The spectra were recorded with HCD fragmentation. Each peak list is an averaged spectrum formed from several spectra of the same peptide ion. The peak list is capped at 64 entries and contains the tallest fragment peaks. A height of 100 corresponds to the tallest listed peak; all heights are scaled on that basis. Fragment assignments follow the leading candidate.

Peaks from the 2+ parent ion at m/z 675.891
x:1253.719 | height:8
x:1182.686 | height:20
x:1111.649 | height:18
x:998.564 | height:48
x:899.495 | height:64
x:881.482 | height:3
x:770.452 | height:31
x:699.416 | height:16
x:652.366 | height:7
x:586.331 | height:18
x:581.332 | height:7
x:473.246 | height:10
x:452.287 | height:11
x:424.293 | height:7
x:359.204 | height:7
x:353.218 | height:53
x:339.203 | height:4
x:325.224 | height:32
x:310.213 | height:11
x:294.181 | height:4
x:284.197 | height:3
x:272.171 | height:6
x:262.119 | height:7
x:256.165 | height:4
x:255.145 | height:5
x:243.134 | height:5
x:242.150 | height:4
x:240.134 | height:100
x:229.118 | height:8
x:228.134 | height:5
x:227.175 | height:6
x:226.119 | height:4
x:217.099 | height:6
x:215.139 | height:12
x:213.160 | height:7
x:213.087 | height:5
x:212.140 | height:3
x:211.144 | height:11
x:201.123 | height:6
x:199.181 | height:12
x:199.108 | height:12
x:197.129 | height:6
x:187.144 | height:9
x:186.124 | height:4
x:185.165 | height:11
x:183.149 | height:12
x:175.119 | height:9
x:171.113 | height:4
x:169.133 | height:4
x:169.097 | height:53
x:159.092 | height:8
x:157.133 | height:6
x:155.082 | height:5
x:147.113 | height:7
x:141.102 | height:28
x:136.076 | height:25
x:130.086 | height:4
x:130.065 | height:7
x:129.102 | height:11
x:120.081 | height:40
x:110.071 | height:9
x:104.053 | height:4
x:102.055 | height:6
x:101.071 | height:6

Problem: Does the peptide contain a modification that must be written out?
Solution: No, nothing to report.

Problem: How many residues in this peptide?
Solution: Peptide length = 13 residues.

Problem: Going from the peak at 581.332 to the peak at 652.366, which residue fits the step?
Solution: The step is 71.034; alanine (A) has residue mass 71.037 and matches it.

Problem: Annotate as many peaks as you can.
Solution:
y(1) +R: 175.119
y(2) +P: 272.171
y(3) +S: 359.204
y(4) +N: 473.246
y(5) +L: 586.331
y(6) +I: 699.416
y(7) +A: 770.452
y(8) +E: 899.495
y(9) +V: 998.564
y(10) +L: 1111.649
y(11) +A: 1182.686
y(12) +A: 1253.719
b(2) +PA: 169.097
b(3) +A: 240.134
b(4) +L: 353.218
b(5) +V: 452.287
b(6) +E: 581.332
b(7) +A: 652.366
y(2)-17: 255.145
y(8)-18: 881.482
a(2): 141.102
a(3): 212.140
a(4): 325.224
a(5): 424.293
internal LV-28: 185.165
internal IL-28: 199.181
internal VE-28: 201.123
internal LV: 213.160
internal IL: 227.175
internal LN: 228.134
internal VE: 229.118
internal AAL: 256.165
internal ALV: 284.197
immonium E: 102.055

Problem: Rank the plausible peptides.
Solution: PAALVEAILNSPR, secure, 99%